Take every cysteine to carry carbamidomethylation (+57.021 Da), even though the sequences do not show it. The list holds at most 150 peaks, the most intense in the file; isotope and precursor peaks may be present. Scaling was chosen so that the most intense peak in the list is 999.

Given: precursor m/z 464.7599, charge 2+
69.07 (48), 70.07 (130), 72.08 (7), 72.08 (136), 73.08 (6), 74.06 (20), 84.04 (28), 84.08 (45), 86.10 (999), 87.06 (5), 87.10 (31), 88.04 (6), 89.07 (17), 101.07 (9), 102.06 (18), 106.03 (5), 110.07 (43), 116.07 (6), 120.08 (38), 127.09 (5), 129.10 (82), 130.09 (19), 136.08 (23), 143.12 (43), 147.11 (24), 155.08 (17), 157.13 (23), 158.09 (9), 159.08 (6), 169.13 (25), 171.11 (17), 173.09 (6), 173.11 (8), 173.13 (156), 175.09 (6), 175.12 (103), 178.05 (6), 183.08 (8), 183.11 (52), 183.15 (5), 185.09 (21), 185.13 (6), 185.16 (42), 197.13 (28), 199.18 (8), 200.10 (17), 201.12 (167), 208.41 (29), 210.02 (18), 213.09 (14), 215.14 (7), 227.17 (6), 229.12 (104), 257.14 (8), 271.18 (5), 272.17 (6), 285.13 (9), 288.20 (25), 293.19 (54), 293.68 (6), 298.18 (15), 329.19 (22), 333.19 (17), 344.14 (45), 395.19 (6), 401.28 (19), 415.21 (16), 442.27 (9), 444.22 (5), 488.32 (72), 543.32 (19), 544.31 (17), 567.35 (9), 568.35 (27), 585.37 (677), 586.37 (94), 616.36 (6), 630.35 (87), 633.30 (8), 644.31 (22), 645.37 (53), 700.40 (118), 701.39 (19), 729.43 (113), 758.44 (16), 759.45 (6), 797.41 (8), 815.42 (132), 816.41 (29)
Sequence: IDDPSLLR - 0.99
Theoretical neutral mass: 927.5025 Da | Backbone bonds with an ion: 7 of 7 | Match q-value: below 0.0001 | Source protein: Uncharacterized protein (RAM_06470, A0A9R0NSF7) | Residues: 166-173 | Neutral mass: 927.505 Da | Order taken from the database: none
Assignments: immonium L/I 86.10, y5 585.37, a2 201.12, y7 815.42, immonium P 70.07, y6 700.40, b2 229.12, y1 175.12, y5 M+1 586.37, y4 488.32, y5²⁺ 293.19, b3 344.14, immonium L/I M+1 87.10, y5-NH3 568.35, y2 288.20, int. PS 185.09, y6 M+1 701.39, y3 401.28, int. PSL 298.18, int. DP 213.09, y5-H2O 567.35, y1-NH3 158.09, int. LL-CO 199.18, y7-H2O 797.41, immonium D 88.04, int. LL 227.17, y2-NH3 271.18
Likely interfering peptide: SIVSTLGPR, charge 2, m/z 465.27; its peaks: y3 329.19, y4 442.27, y5 543.32, y6 630.35, y7 729.43

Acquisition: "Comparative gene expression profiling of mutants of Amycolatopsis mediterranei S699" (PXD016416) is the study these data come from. The analysed material came from Amycolatopsis mediterranei S699. Conditions of this sample: material: cells. For digestion, trypsin was used. The spectra were recorded on Q Exactive.